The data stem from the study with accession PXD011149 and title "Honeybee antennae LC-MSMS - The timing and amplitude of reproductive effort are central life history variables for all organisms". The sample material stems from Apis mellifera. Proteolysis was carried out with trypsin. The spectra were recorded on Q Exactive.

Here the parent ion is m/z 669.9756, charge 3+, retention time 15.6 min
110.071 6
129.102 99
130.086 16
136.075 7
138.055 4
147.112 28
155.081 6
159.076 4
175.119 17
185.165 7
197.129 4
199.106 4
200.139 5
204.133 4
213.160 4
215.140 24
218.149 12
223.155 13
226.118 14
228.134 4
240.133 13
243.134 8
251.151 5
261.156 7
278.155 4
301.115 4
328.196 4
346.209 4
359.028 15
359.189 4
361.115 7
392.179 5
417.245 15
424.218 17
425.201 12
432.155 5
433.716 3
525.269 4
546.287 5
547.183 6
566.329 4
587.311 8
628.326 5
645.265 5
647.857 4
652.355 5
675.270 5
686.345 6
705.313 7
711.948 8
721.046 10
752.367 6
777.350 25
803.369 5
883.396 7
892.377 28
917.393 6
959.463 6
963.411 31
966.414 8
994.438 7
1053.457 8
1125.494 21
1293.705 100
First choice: LEKDNAMDKADAC(+57.02)EAQAK
Reliability: 99%
Modified residues: carbamidomethylation on C13
Calculated monoisotopic mass: 2006.9037 Da
Matched intensity: 44%
Bond coverage: 10 of 17
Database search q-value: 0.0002
Protein: Tropomyosin-1 (408414, A0A7M7GLV1)
Location: 13-30
Neutral mass: 2006.905 Da
Order not shown by the fragments: L1-E2, K3-D8, A12-C13
Fragment annotation: [(129.10, "y1-18"), (130.09, "y1-17"), (147.11, "y1"), (200.14, "y2-18"), (215.14, "a2"), (218.15, "y2"), (243.13, "b2"), (301.12, "int DNA"), (328.20, "y3-18"), (346.21, "y3"), (361.12, "int AC(+57.02)E"), (417.25, "y4"), (432.16, "int DNAM"), (546.29, "y5"), (777.35, "y7"), (883.40, "y16^2"), (892.38, "y8"), (917.39, "b8"), (963.41, "y9")]